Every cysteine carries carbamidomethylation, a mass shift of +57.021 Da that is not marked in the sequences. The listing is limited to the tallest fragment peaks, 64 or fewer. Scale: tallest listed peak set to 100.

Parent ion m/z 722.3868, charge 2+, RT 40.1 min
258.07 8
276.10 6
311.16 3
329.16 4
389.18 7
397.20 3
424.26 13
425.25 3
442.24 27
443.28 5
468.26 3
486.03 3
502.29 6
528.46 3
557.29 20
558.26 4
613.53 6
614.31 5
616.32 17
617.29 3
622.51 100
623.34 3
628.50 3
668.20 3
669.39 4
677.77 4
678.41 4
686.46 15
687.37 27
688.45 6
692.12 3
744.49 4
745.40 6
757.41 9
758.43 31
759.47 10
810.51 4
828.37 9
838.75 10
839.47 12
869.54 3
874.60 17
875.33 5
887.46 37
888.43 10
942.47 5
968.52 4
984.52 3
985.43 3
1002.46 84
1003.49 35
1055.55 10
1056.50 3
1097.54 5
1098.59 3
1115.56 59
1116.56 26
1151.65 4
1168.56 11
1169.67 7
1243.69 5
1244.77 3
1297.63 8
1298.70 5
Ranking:
#1 AEKLDEAANLIEK, probability 99%
Modified residues: none | Formula: C62H106N16O23 | Explained intensity: 83% | Bonds covered: 11 of 12 | Observed mass: 1442.759 Da
Interpreted peaks:
276.10  y2
389.18  y3
502.29  y4
616.32  y5
687.37  y6
758.43  y7
887.46  y8
1002.46  y9
1115.56  y10
1243.69  y11
622.51  y11 2+
329.16  b3
442.24  b4
557.29  b5
757.41  b7
828.37  b8
942.47  b9
1055.55  b10
1168.56  b11
1297.63  b12
258.07  y2-H2O
869.54  y8-H2O
984.52  y9-H2O
1097.54  y10-H2O
311.16  b3-H2O
424.26  b4-H2O
668.20  b6-H2O
810.51  b8-H2O
1151.65  b11-NH3
443.28  b4 M+1
617.29  y5 M+1
688.45  y6 M+1
759.47  y7 M+1
888.43  y8 M+1
1003.49  y9 M+1
1056.50  b10 M+1
1116.56  y10 M+1
1169.67  b11 M+1
1244.77  y11 M+1
1298.70  b12 M+1

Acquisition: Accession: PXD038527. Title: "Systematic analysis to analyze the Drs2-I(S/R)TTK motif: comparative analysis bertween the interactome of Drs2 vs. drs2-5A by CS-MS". The origin of the sample is Saccharomyces cerevisiae. Sample conditions: material: cells; treatment: DSSO crosslinking 2.5 mM; extract: GFP-Trap pull-down. The digest was prepared with trypsin. Instrument: LTQ Orbitrap Velos, CID. Fragment tolerance: 0.5 m/z.